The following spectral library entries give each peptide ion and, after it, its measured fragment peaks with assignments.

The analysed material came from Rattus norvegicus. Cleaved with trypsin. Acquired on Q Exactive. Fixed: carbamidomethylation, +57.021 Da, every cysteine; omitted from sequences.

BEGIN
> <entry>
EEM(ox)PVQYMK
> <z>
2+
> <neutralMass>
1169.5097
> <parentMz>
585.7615
        mz         RA      label
================================
   120.080       20.4
   129.102       92.5     y1-H2O
   130.086       49.7     y1-NH3
   136.075       52.8 Y immonium
   147.113       85.2         y1
   169.133       66.9 PV-CO internal
   175.118       44.1
   187.143       19.0
   195.076       32.4
   197.129       27.4 PV internal
   213.087       29.4
   215.139       20.3
   231.096       64.9         a2
   241.081       39.6     b2-H2O
   244.127       23.1
   244.163       18.9
   259.091       74.3         b2
   278.151       25.9         y2
   294.146       15.9
   324.118       23.1
   325.189       64.3
   388.116       59.7     b3-H2O
   391.196       19.0 VQY internal
   441.212       32.5         y3
   457.216       23.6
   488.251       38.1 PVQY internal
   552.244       27.2     y4-NH3
   568.243       15.5
   569.274       31.3         y4
   717.390       39.1
   765.390      100.0         y6
   781.386       41.8
   782.404       19.0
   848.432       15.1   y7-CH4SO
   912.445       13.5         y7
END
Posterior probability: 99%

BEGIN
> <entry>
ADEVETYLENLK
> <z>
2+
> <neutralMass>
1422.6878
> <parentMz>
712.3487
        mz         RA      label
================================
   120.081       82.4
   129.103       36.8     y1-H2O
   130.087       25.3     y1-NH3
   136.075       51.1 Y immonium
   141.065       25.4
   147.113       48.8         y1
   155.081       20.8
   159.076       30.4         a2
   175.119       29.5
   183.112       24.1
   187.070      100.0         b2
   201.122       31.9
   203.085       19.9
   229.120       19.6
   245.075       35.1 DE internal
   249.159       24.2
   260.199       27.4         y2
   298.102       16.2     b3-H2O
   316.116       93.6         b3
   316.171       18.4
   317.115       14.2
   357.174       14.3 LEN internal
   369.175       15.4
   374.241       32.9         y3
   503.277       29.0         y4
   616.366       23.9         y5
   656.312       34.6
   721.376       14.5
   779.425       26.2         y6
   780.439       16.4
   880.472       36.0         y7
   881.487       25.4
  1009.508       43.1         y8
  1108.571       12.0         y9
  1214.546       23.6
END
Posterior probability: 99%

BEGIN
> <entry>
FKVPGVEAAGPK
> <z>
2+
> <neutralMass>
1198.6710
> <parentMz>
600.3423
        mz         RA      label
================================
   120.081       14.0 F immonium
   129.102       77.9     y1-H2O
   130.087        5.0     y1-NH3
   136.075       35.9
   147.113        8.8         y1
   155.081        4.8 PG internal
   175.118       10.0
   183.149        5.7
   207.114        4.6
   210.161        4.2
   215.138        5.2
   227.138        4.9     y2-NH3
   231.149        5.0
   244.164        4.8         y2
   249.158       25.3
   251.150        6.1
   256.164       26.7
   276.172       43.8         b2
   277.155        7.7
   301.186        9.1         y3
   357.231       12.3     b3-H2O
   372.227        9.1         y4
   375.237       48.5         b3
   376.246        7.2
   383.194        5.8 PGVE internal
   413.224       10.0       y9++
   420.204        6.6
   443.258        8.3         y5
   454.233        4.6
   525.263        5.9 PGVEAA internal
   572.300        5.9         y6
   728.394        9.3         y8
   809.294       15.0
   825.435      100.0         y9
   922.378       18.5
   924.516       18.1        y10
END
Posterior probability: 99%

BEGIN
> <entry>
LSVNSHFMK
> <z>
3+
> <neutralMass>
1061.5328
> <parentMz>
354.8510
        mz         RA      label
================================
   120.080       10.1 F immonium
   129.103       12.3     y1-H2O
   130.087       11.6     y1-NH3
   136.075        6.0
   147.113       16.3         y1
   159.112      100.0
   169.096        4.0
   173.128        9.3         a2
   187.107       11.6
   193.096        2.6
   201.122        5.8         b2
   225.097        6.9
   246.127        3.3
   257.140        4.1
   278.152        6.8         y2
   285.009        4.5
   285.133        9.6
   291.118        2.6
   303.119        3.5
   321.127        6.8 NSH-H2O internal
   322.109        3.4
   339.142       17.1 NSH internal
   372.167       10.4 SHF internal
   425.220       11.5         y3
   426.229        2.6
   458.209        3.5
   469.185        3.2
   486.210       16.8 NSHF internal
   507.232        2.4
   562.279        8.2         y4
   617.247        5.0
   649.316       10.9         y5
   746.325        7.2     y6-NH3
   763.345       30.6         y6
   764.366       13.3
   774.327        2.6
END
Posterior probability: 99%